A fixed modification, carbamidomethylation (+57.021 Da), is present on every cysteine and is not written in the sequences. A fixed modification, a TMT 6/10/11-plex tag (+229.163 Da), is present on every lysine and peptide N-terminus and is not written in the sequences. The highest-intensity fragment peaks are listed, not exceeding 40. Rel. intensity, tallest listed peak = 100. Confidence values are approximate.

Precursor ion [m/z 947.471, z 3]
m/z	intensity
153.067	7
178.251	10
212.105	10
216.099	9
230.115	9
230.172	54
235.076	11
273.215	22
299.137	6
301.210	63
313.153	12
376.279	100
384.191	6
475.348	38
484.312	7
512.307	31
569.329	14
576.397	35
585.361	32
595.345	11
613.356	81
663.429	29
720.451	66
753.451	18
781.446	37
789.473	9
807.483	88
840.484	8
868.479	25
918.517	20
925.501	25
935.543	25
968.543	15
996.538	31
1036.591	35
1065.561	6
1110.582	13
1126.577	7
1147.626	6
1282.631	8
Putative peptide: no reliable match

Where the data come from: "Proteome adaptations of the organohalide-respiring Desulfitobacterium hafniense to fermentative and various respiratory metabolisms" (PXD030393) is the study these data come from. Origin (species): Desulfitobacterium hafniense DCB-2. The proteins were cleaved with trypsin. Acquired on Orbitrap Fusion Lumos with HCD.